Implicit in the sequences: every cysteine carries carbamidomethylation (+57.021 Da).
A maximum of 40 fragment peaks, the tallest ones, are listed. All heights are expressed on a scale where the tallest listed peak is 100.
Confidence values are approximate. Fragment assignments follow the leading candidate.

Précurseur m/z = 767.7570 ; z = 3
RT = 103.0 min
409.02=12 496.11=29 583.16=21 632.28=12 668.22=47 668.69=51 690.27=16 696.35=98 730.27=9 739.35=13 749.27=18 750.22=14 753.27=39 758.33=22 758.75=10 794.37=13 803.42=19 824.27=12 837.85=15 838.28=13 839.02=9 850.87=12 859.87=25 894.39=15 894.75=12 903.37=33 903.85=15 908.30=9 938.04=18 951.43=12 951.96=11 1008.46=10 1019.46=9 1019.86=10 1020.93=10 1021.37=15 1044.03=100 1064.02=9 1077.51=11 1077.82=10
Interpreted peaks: 1044.03: y20++ | 696.35: y6 | 753.27: y7 | 903.37: b18++ | 496.11: y4 | 859.87: b17++ | 583.16: y5 | 803.42: b16++ | 938.04: b19-H2O++ | 894.39: b18-H2O++ | 739.35: b14++ | 794.37: b16-H2O++ | 409.02: y3 | 824.27: y8 | 850.87: b17-H2O++ | 1008.46: y10 | 1019.46: b20-H2O++ | 730.27: b14-H2O++ | 1064.02: b21++
Best hit: TIPTYVVTHPLAALAGLSSYAR
Certainty: 90%
Could also be: none
Monoisotopic mass: 2300.2529 Da
Error: -1.6 ppm
Backbone bonds with an ion: 9 of 21
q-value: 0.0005
Measured neutral mass: 2300.249 Da
Order not fixed by the main ion series: T1-I2, P3-A12, A13-L14, Y20-A21

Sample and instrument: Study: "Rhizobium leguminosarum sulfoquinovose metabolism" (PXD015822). The sample was sourced from Rhizobium cf. leguminosarum. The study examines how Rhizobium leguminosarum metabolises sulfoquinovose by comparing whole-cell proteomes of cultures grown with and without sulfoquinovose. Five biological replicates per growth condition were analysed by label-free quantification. Sample details: material: whole cell lysate; treatment: sulfoquinovose. Enzyme used for proteolysis: trypsin. Tandem mass spectra were obtained on LTQ Orbitrap Elite by means of CID fragmentation. Low-resolution MS/MS; allow 0.5 m/z on fragment masses.